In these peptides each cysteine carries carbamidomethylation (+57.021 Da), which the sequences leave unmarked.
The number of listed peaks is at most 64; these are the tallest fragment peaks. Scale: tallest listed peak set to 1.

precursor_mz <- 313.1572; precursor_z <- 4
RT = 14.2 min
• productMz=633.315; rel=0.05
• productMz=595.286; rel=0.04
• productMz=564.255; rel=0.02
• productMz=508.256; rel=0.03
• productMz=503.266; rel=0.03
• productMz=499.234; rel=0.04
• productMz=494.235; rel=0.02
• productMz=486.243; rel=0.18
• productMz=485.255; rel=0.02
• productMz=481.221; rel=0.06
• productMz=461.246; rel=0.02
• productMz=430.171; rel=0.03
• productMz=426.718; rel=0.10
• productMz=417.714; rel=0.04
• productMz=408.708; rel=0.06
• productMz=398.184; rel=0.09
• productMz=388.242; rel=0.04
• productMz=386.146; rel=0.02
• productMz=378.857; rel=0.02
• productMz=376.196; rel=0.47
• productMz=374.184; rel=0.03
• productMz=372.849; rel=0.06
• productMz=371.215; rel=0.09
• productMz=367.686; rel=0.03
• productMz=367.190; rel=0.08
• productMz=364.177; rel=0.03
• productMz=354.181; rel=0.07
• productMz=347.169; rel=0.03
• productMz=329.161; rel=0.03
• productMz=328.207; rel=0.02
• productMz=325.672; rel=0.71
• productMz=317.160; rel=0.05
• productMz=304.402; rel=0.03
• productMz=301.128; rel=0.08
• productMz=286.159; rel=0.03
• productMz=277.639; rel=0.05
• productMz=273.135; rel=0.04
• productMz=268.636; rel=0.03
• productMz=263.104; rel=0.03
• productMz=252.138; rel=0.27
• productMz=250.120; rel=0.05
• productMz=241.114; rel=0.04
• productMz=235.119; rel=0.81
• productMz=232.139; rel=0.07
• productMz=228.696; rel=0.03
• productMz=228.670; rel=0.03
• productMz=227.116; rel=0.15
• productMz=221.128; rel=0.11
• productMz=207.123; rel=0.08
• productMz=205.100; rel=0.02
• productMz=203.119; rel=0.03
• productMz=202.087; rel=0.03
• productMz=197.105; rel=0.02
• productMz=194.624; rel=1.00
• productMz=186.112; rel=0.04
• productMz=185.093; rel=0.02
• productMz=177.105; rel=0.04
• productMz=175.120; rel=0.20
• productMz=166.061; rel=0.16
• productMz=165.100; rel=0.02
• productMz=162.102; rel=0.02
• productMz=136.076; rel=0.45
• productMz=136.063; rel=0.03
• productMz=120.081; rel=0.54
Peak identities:
175.120  y_1
388.242  y_3
194.624  y_3(2+)
503.266  y_4
252.138  y_4(2+)
325.672  y_5(2+)
376.196  y_6(2+)
426.718  y_7(2+)
508.256  y_8(2+)
235.119  b_2
398.184  b_3
499.234  b_4
250.120  b_4(2+)
371.215  y_3-NH3
186.112  y_3-NH3(2+)
485.255  y_4-H2O
486.243  y_4-NH3
633.315  y_5-NH3
317.160  y_5-NH3(2+)
367.190  y_6-H2O(2+)
367.686  y_6-NH3(2+)
417.714  y_7-H2O(2+)
481.221  b_4-H2O
241.114  b_4-H2O(2+)
207.123  a_2
263.104  internal FD
273.135  internal HY-CO
301.128  internal HY
120.081  imm F
136.076  imm Y
Peptide: PHYTTFDGRR (99%)
PTMs: none
Monoisotopic mass: 1248.6000 Da
Precursor mass error: -0.2 ppm
Matched intensity: 80%
Precursor neutral mass: 1248.600 Da

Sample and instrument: The peptides result from digestion with trypsin. Acquisition details: instrument Q Exactive HF, fragmentation HCD.